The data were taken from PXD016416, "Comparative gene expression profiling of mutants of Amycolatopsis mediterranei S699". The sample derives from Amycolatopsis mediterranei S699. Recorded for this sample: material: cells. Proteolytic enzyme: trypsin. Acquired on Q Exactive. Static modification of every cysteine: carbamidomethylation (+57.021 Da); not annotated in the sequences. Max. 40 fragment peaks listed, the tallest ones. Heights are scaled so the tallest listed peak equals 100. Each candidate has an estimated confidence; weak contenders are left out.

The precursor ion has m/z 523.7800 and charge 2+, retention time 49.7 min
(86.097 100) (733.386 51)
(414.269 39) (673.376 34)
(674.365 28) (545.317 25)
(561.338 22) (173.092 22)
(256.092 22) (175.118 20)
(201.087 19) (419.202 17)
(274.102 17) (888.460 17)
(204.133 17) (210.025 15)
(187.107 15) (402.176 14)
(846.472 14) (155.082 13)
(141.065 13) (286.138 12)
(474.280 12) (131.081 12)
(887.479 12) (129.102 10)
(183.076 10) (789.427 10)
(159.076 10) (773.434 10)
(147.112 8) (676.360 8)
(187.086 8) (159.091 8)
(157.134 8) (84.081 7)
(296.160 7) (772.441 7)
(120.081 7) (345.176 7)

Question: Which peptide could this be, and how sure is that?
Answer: EALGDFPLGK (0.99)

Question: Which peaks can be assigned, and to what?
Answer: 84.081 (Imm-K-NH3), 86.097 (Imm-L/I), 120.081 (Imm-F), 129.102 (y_1-H2O), 147.112 (y_1), 173.092 (a_2), 183.076 (b_2-H2O), 187.107 (y_2-NH3), 201.087 (b_2), 204.133 (y_2), 286.138 (internal LGD), 296.160 (b_3-H2O), 414.269 (y_4), 561.338 (y_5), 676.360 (y_6), 733.386 (y_7), 846.472 (y_8)
Likely also present: GTDVQAWIR/2 at m/z 523.27, with 159.076 (b_2), 175.118 (y_1), 274.102 (b_3), 474.280 (y_3), 545.317 (y_4), 673.376 (y_5), 772.441 (y_6)